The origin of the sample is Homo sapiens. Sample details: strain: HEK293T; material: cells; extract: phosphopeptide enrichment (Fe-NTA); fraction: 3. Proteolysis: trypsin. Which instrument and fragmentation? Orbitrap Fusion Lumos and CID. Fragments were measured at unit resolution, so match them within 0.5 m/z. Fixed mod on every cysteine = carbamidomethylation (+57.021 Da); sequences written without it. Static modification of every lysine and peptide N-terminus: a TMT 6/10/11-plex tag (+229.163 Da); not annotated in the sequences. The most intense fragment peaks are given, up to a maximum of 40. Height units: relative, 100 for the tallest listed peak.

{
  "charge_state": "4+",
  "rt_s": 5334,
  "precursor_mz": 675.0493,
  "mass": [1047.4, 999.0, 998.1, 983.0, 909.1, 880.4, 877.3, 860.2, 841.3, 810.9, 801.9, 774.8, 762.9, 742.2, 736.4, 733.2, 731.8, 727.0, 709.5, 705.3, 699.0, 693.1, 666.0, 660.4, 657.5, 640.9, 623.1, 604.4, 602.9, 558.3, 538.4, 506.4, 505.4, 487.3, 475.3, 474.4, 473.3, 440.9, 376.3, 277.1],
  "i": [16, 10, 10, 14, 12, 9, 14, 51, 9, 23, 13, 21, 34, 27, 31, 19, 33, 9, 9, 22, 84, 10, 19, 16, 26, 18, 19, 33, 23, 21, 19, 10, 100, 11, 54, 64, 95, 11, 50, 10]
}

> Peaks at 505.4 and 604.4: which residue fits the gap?
The spacing of 99.0 matches valine (V), whose residue mass is 99.1.

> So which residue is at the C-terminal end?
Lysine (K).

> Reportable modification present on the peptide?
Yes, the peptide has phosphorylation on S8.

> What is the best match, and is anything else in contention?
GAEAFGDS[+79.9663]EEDGEDVFEVEK
Match confidence: 0.99
Competing matches: none

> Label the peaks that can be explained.
376.3 = y1+ | 440.9 = y5++ | 487.3 = b3+ | 505.4 = y2+ | 506.4 = y2+ 13C | 558.3 = b4+ | 602.9 = b10-H3PO4++ | 604.4 = y3+ | 640.9 = y9++ | 660.4 = b11-H3PO4++ | 705.3 = b5+ | 709.5 = b11++ | 762.9 = y11++ | 810.9 = b14-H3PO4++ | 860.2 = b14++ or b15-H3PO4++ | 880.4 = y5+ | 983.0 = b16++ | 1047.4 = b17++

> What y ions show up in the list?
y1, y2, y3, y5, y9 and y11.